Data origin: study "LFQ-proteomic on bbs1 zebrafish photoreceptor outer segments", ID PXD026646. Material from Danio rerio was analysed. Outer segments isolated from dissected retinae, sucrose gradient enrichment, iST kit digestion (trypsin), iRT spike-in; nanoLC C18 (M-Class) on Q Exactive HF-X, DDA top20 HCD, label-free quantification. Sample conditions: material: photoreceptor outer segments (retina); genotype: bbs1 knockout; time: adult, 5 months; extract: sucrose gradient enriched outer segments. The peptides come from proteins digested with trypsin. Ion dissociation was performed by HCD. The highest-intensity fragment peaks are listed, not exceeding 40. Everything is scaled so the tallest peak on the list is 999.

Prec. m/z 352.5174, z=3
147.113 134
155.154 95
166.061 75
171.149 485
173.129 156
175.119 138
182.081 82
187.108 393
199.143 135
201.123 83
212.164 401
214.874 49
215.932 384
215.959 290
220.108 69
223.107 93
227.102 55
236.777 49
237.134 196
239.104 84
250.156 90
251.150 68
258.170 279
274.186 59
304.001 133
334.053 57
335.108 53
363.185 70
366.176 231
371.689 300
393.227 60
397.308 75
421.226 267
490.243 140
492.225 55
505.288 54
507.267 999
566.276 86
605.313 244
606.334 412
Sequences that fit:
- DVVHIESEK (confidence 99%)
Precursor mass error: +0.8 ppm
From protein: Protein disulfide-isomerase A5 (pdia5, A8WG75)
Location: 160-168
Taxon: Danio rerio
Neutral mass: 1054.530 Da
Assignments:
ion	m/z
y1	147.113
y3	363.185
y4	492.225
y5	605.313
y6 2+	371.689
y7 2+	421.226
a2	187.108